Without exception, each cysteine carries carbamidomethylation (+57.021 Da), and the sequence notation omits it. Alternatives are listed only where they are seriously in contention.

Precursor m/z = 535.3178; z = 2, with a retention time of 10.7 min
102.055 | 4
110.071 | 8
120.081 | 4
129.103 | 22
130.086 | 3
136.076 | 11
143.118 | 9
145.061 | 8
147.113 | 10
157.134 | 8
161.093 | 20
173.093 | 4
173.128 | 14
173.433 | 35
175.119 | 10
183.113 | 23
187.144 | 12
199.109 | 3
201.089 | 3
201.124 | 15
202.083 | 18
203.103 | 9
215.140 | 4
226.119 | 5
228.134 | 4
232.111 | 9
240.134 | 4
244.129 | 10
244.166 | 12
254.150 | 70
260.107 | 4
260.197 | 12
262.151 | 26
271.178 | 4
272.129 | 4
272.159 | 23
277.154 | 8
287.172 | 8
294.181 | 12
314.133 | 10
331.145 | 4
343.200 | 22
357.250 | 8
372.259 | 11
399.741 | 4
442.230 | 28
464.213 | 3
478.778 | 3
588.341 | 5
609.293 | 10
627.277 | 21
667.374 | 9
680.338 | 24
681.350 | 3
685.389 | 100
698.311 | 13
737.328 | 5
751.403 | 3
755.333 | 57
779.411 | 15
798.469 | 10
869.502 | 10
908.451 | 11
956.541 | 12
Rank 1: LSALPTDKPK (confidence 0.99)
Theoretical neutral mass: 1068.6179 Da | Error: +2.9 ppm | Intensity explained: 49% | Bonds covered: 8 of 9 | Measured neutral mass: 1068.621 Da | Residues the ladder does not order: T6-D7
Ions assigned: 129.10 [y1-H2O] | 130.09 [y1-NH3] | 147.11 [y1] | 173.13 [a2] | 183.11 [b2-H2O] | 199.11 [int PT] | 201.12 [b2] | 244.13 [int DK] | 244.17 [y2] | 254.15 [b3-H2O] | 272.16 [b3] | 314.13 [int PTD] | 343.20 [y6(2+)] | 372.26 [y3] | 399.74 [y7(2+)] | 442.23 [int PTDK] | 478.78 [y9(2+)] | 588.34 [y5] | 667.37 [y6-H2O] | 685.39 [y6] | 798.47 [y7] | 869.50 [y8] | 956.54 [y9]

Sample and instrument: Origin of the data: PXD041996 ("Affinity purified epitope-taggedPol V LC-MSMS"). Taxon: Arabidopsis thaliana. Recorded for this sample: strain: T87 cell line; material: cultured cells; genotype: stably expressing 3xFLAG-10xHis-NRPE1 and GFP; extract: anti-FLAG affinity purified Pol V complex; medium: JPL3 medium. The proteins had been digested by trypsin. Run on Q Exactive, fragmented with HCD.